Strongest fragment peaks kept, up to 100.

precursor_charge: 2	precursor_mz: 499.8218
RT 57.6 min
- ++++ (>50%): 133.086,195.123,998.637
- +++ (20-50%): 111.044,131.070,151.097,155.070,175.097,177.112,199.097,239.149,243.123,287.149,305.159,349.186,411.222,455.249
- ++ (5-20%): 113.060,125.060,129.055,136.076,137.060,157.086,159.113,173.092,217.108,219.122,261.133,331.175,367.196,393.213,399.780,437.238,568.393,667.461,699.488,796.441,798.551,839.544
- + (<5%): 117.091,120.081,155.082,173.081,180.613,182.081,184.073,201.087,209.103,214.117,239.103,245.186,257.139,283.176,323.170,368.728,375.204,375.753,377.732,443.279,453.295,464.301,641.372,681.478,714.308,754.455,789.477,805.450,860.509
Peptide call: AEVGRKLLL, probability 90%
Modified residues: none | Chemical formula: C45H83N13O12 | Monoisotopic mass: 997.6284 Da | Mass error: +0.6 ppm | Matched intensity: 15% | Bonds covered: 6 of 8 | Source protein: Zinc finger and BTB domain-containing protein 6 (ZBTB6, Q15916) | Position in protein: 78-86 | Species: Homo sapiens | Observed mass: 997.629 Da
Fragment ions: 998.64 (p) | 173.09 (a2) | 798.55 (y7) | 699.49 (y6) | 399.78 (y7^2) | 201.09 (b2) | 754.46 (b7) | 257.14 (b5^2) | 641.37 (b6) | 377.73 (b7^2) | 368.73 (b7-18^2) | 245.19 (y2) | 464.30 (y8^2)

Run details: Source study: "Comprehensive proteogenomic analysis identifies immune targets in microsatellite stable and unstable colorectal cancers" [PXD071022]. Sample species: Homo sapiens. Sample details: material: primary tumor tissue (sigmoid colon); clinical group: colon adenocarcinoma; extract: HLA class I peptides (W6/32 immunoprecipitation). Digestion: none; peptides measured without protease treatment. The measurements were made on Orbitrap Ascend.